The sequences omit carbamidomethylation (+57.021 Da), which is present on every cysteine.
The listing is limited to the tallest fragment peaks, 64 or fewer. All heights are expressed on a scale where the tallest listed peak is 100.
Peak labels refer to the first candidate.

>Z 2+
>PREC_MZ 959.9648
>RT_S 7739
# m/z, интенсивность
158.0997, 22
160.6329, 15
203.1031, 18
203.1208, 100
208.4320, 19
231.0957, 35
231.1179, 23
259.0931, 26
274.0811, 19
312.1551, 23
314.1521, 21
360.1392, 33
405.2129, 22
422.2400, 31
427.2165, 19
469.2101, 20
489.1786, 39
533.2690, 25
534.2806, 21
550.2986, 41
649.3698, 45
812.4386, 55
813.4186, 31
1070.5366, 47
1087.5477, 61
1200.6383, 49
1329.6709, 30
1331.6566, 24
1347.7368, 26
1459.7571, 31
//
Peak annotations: 422.24: y3+ +QFK, 550.30: y4+ +Q, 649.37: y5+ +V, 812.44: y6+ +Y, 1087.55: y8+ +QF, 1200.64: y9+ +I, 1329.67: y10+ +E, 231.12: b2+ +MV, 405.21: y3-NH3+, 533.27: y4-NH3+, 1070.54: y8-NH3+, 314.15: b3-H2O+, 203.12: a2+, 203.10: internal TE-CO, 231.10: internal TE, 259.09: internal EE, 360.14: internal TEE
Candidate: MVTEEEIQFYVQQFK [99%]
Formula: C88H131N19O27S | Share of listed intensity explained: 68% | Cleavages seen: 8 of 14 | Taxon: Homo sapiens | Order not shown by the fragments: M1-V2, T3-E5, Q8-F9, Q13-K15

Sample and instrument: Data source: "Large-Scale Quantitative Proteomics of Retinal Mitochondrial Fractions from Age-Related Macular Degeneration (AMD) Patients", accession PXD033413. The sample is from Homo sapiens. RPE pellets freeze/thawed, differential centrifugation to organelle-enriched fraction; surfactant cocktail extraction, precipitation, on-pellet tryptic digestion; nano-LC (65 cm C18, 180 min) Orbitrap Fusion Lumos DDA, HCD, 240k MS1 (IonStar label-free). Recorded for this sample: material: retinal pigment epithelium, organelle-enriched fraction; clinical group: early AMD (Minnesota Grading System stage 2). Digestion: trypsin. The data come from Orbitrap Fusion Lumos.